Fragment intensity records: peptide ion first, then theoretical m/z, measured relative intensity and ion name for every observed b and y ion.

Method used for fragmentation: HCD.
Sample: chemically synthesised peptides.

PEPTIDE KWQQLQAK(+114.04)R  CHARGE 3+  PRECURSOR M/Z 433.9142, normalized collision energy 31
175.119 : 46 y(1), 417.257 : 37 y(2), 443.240 : 26 b(3), 488.294 : 100 y(3), 571.299 : 43 b(4), 616.353 : 91 y(4), 684.383 : 17 b(5), 729.437 : 14 y(5)

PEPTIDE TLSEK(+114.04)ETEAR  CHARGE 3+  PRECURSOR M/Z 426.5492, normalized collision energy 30
175.119 : 16 y(1), 215.139 : 42 b(2), 246.156 : 62 y(2), 302.171 : 3 b(3), 375.199 : 35 y(3), 424.217 : 42 y(6)++, 476.246 : 91 y(4), 488.738 : 6 y(7)++
532.254 : 48 y(8)++, 588.796 : 6 y(9)++, 605.289 : 100 y(5), 847.427 : 45 y(6)

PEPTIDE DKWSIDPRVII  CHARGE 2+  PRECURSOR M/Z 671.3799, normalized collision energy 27
132.102 : 1 y(1), 244.129 : 20 b(2), 245.186 : 2 y(2), 430.208 : 18 b(3), 517.241 : 6 b(4), 597.408 : 100 y(5), 605.833 : 8 b(10)++, 613.866 : 7 y(10)++
630.325 : 5 b(5), 712.435 : 9 y(6), 745.352 : 29 b(6), 825.519 : 6 y(7), 912.551 : 35 y(8), 1098.631 : 39 y(9)

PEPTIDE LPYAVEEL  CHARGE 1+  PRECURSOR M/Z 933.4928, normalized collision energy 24
211.144 : 6 b(2), 374.207 : 14 b(3), 390.187 : 4 y(3), 445.245 : 37 b(4), 489.255 : 3 y(4), 544.313 : 82 b(5), 673.356 : 74 b(6), 723.356 : 6 y(6)
802.398 : 100 b(7), 820.409 : 22 y(7)

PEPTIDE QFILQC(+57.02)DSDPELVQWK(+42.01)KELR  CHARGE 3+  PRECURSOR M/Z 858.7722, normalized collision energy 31
175.119 : 10 y(1), 276.134 : 40 b(2), 288.203 : 20 y(2), 389.218 : 35 b(3), 417.246 : 11 y(3), 502.302 : 2 b(4), 515.296 : 5 y(7)++, 545.341 : 16 y(4)
564.830 : 5 y(8)++, 621.372 : 11 y(9)++, 685.893 : 2 y(10)++, 715.446 : 19 y(5), 734.420 : 100 y(11)++, 791.933 : 8 y(12)++, 835.449 : 18 y(13)++, 892.963 : 14 y(14)++
901.525 : 36 y(6), 972.978 : 54 y(15)++, 1029.584 : 55 y(7), 1037.007 : 19 y(16)++, 1093.549 : 31 y(17)++, 1128.652 : 29 y(8), 1150.091 : 15 y(18)++, 1241.736 : 16 y(9)
1370.779 : 6 y(10), 1467.832 : 50 y(11), 1582.859 : 5 y(12), 1669.891 : 3 y(13), 1784.918 : 2 y(14)

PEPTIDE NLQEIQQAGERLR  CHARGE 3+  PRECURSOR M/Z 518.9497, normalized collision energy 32
175.119 : 4 y(1), 228.134 : 7 b(2), 315.688 : 1 y(5)++, 351.206 : 2 y(6)++, 356.193 : 4 b(3), 415.236 : 4 y(7)++, 444.304 : 2 y(3), 479.265 : 13 y(8)++
485.235 : 1 b(4), 535.807 : 23 y(9)++, 600.328 : 54 y(10)++, 664.357 : 100 y(11)++, 720.900 : 4 y(12)++, 829.464 : 1 y(7)

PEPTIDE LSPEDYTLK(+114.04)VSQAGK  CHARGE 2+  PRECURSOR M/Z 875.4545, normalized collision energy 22
204.134 : 1 y(2), 275.171 : 3 y(3), 403.230 : 2 y(4), 490.262 : 6 y(5), 542.246 : 2 b(5), 589.330 : 5 y(6), 705.309 : 2 b(6), 775.396 : 100 y(13)++
802.402 : 1 b(14)++, 818.912 : 11 y(14)++, 831.468 : 7 y(7), 919.441 : 2 b(8), 944.552 : 3 y(8), 1045.600 : 5 y(9), 1161.579 : 2 b(9), 1208.663 : 5 y(10)
1260.647 : 3 b(10), 1323.690 : 2 y(11), 1347.679 : 1 b(11), 1549.786 : 2 y(13)

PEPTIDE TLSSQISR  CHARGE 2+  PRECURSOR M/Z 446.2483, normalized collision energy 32
175.119 : 5 y(1), 215.139 : 13 b(2), 262.151 : 3 y(2), 375.235 : 6 y(3), 503.294 : 5 y(4), 590.326 : 14 y(5), 677.358 : 100 y(6), 790.442 : 3 y(7)

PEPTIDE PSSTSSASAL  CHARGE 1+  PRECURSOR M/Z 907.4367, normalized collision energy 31
185.092 : 70 b(2), 272.124 : 57 b(3), 373.172 : 100 b(4), 460.204 : 45 b(5), 618.273 : 69 b(7), 705.305 : 86 b(8), 776.342 : 52 b(9)

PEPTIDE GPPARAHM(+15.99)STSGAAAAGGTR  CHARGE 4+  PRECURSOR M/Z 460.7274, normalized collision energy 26
155.081 : 2 b(2), 175.119 : 3 y(1), 231.127 : 10 y(5)++, 266.646 : 4 y(6)++, 276.167 : 2 y(2), 302.164 : 1 y(7)++, 333.188 : 13 y(3), 390.210 : 87 y(4)
413.196 : 1 b(13)+++, 417.706 : 1 b(8)++, 436.875 : 2 b(14)+++, 460.233 : 2 y(11)++, 460.554 : 2 b(15)+++, 461.247 : 77 y(5), 511.745 : 2 b(10)++, 532.284 : 19 y(6)
555.261 : 3 b(11)++, 562.609 : 3 y(18)+++, 583.772 : 19 b(12)++, 603.321 : 4 y(7), 619.291 : 77 b(13)++, 645.796 : 5 y(14)++, 654.809 : 100 b(14)++, 681.315 : 3 y(15)++
687.369 : 2 b(7), 690.328 : 45 b(15)++

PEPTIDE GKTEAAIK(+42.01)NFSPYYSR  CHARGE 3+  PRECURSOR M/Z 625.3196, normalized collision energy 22
186.124 : 4 b(2), 262.151 : 2 y(2), 343.169 : 31 y(5)++, 386.685 : 13 y(6)++, 416.214 : 2 b(4), 421.243 : 11 b(8)++, 425.214 : 4 y(3), 460.219 : 3 y(7)++
478.264 : 10 b(9)++, 487.251 : 5 b(5), 517.241 : 2 y(8)++, 551.798 : 27 b(10)++, 558.288 : 10 b(6), 588.278 : 6 y(4), 595.314 : 29 b(11)++, 602.293 : 17 y(9)++
658.835 : 5 y(10)++, 671.372 : 16 b(7), 685.330 : 100 y(5), 694.354 : 2 y(11)++, 772.362 : 53 y(6), 841.478 : 9 b(8), 844.918 : 2 y(14)++, 919.431 : 12 y(7)
955.521 : 9 b(9), 1033.474 : 18 y(8), 1102.589 : 5 b(10), 1189.621 : 8 b(11), 1203.579 : 1 y(9)

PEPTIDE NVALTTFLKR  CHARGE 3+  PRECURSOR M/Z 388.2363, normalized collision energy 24
175.119 : 6 y(1), 208.653 : 2 y(3)++, 214.119 : 17 b(2), 282.187 : 4 y(4)++, 285.156 : 3 b(3), 303.214 : 6 y(2), 332.711 : 12 y(5)++, 383.235 : 52 y(6)++
416.298 : 11 y(3), 439.777 : 33 y(7)++, 475.295 : 100 y(8)++, 524.829 : 7 y(9)++, 563.366 : 16 y(4), 664.414 : 24 y(5), 765.462 : 47 y(6), 878.546 : 3 y(7)

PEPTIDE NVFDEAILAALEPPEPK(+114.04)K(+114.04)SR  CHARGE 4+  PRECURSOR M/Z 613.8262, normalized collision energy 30
214.119 : 6 b(2), 262.151 : 2 y(2), 389.547 : 2 y(8)+++, 422.243 : 5 y(5)++, 535.291 : 5 y(7)++, 583.817 : 100 y(8)++, 648.339 : 2 y(9)++, 676.294 : 12 b(6)
704.881 : 6 y(10)++, 740.399 : 8 y(11)++, 775.918 : 11 y(12)++, 789.378 : 8 b(7), 832.460 : 7 y(13)++, 843.480 : 6 y(5), 902.462 : 2 b(8), 973.499 : 2 b(9)
1044.536 : 3 b(10), 1069.575 : 5 y(7), 1166.628 : 12 y(8)

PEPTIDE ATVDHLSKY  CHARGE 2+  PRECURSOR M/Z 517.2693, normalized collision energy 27
173.092 : 82 b(2), 182.081 : 98 y(1), 310.176 : 35 y(2), 324.179 : 15 y(5)++, 381.693 : 20 y(6)++, 387.187 : 13 b(4), 397.208 : 38 y(3), 426.732 : 54 b(8)++
431.227 : 100 y(7)++, 481.751 : 94 y(8)++, 510.292 : 29 y(4), 524.246 : 33 b(5), 637.330 : 60 b(6), 647.351 : 47 y(5), 724.362 : 79 b(7), 762.378 : 97 y(6)
852.457 : 52 b(8), 861.446 : 99 y(7), 962.494 : 14 y(8)